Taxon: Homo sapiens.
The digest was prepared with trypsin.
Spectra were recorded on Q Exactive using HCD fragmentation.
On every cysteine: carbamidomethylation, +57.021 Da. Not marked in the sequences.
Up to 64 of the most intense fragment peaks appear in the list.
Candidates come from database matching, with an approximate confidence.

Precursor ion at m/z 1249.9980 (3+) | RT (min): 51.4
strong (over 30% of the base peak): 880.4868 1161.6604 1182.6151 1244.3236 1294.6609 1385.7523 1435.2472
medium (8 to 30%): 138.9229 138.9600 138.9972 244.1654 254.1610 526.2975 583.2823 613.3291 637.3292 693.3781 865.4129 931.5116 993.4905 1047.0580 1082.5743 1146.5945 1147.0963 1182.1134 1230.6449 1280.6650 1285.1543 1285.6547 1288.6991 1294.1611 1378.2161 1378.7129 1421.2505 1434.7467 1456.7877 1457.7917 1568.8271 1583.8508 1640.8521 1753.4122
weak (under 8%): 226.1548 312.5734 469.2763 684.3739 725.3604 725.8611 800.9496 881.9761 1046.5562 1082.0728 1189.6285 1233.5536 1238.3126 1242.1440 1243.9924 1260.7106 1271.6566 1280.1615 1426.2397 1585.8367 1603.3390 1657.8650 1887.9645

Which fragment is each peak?
y2 +PK	244.1654
y4 +PQ	469.2763
y5 +G	526.2975
y6 +S	613.3291
y9 +PGL	880.4868
y12 +PAL	1161.6604
y15 +AHS	1456.7877
y16 +E	1585.8367
y24++	1230.6449
b2 +RP	254.1610
b5 +EAE	583.2823
b8 +PGQ	865.4129
b11 +KPV	1189.6285
b12 +V	1288.6991
b13 +P	1385.7523
b13++	693.3781
b16++ +TLY	881.9761
b17++ +V	931.5116
b19++ +TE	1046.5562
b20++ +A	1082.0728
b21++ +E	1146.5945
b22++ +A	1182.1134
b24++ +HS	1294.1611
b26++ +PA	1378.2161
b27++ +L	1434.7467
y2-H2O	226.1548
b13-H2O++	684.3739
b24-H2O++	1285.1543
b24-NH3++	1285.6547
b27-NH3++	1426.2397
b31-NH3++	1603.3390
a12	1260.7106
precursor-H2O+++	1243.9924
precursor-NH3+++	1244.3236
b19++ 13C	1047.0580
b20++ 13C	1082.5743
b21++ 13C	1147.0963
b22++ 13C	1182.6151
b24++ 13C	1294.6609
b26++ 13C	1378.7129
b27++ 13C	1435.2472
y15 13C	1457.7917

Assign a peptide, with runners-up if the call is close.
RPEAEPGQKPVVPTLYVTEAEAHSPALPGLSGPQPK [confident, 99%]

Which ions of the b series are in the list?
b2, b5, b8, b11, b12, b13, b16, b17, b19, b20, b21, b22, b24, b26 and b27.

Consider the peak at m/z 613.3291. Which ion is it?
You are looking at y6 at m/z 613.3291, which corresponds to the last 6 residues (SGPQPK), charge 1+.